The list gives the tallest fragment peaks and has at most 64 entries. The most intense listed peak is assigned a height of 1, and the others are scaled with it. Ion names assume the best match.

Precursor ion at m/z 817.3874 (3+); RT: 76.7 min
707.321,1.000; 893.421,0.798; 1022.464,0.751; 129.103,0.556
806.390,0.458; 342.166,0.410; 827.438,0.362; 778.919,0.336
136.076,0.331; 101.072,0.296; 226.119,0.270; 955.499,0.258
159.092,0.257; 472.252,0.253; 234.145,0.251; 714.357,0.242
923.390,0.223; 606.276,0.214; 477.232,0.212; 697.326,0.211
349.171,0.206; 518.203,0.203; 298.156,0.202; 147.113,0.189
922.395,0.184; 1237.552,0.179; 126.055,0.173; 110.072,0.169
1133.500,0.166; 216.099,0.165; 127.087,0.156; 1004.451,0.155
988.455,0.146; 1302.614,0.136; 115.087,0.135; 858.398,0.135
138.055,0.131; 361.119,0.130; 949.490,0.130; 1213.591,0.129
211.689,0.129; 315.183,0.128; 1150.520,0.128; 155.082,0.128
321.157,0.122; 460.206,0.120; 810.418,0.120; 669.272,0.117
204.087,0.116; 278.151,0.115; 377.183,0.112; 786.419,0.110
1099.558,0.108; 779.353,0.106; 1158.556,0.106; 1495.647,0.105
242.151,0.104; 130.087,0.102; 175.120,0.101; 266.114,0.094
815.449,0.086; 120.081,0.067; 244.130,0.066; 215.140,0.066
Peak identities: 147.113 [y1 +K] | 234.145 [y2 +S] | 349.171 [y3 +D] | 477.232 [y4 +Q] | 606.276 [y5 +E] | 707.321 [y6 +T] | 806.390 [y7 +V] | 893.421 [y8 +S] | 1022.464 [y9 +E] | 1150.520 [y10 +Q] | 1237.552 [y11 +S] | 1495.647 [y14 +SGN] | 315.183 [b2 +WK] | 714.357 [b6] | 827.438 [b7 +L] | 955.499 [b8 +Q] | 1099.558 [b10 +SG] | 1213.591 [b11 +N] | 129.103 [y1-H2O] | 130.087 [y1-NH3] | 460.206 [y4-NH3] | 1004.451 [y9-H2O] | 1133.500 [y10-NH3] | 298.156 [b2-NH3] | 697.326 [b6-NH3] | 810.418 [b7-NH3] | 216.099 [int(QS)] | 242.151 [int(LQ)] | 101.072 [imm(Q)] | 159.092 [imm(W)]
Potential peptides:
1. WKVDNALQSGNSQESVTEQDSK (confident, 99%)
Calculated monoisotopic mass: 2449.1357 Da
Matched intensity: 61%

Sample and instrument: The sample was sourced from Homo sapiens. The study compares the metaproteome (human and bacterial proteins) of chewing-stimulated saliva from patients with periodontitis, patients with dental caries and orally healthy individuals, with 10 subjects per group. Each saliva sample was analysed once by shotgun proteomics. Experimental condition: material: stimulated saliva; extract: LysC and trypsin digest; method: nano-LC C18 reversed phase, Q Exactive HF, top12 DDA HCD. Ions fragmented via HCD.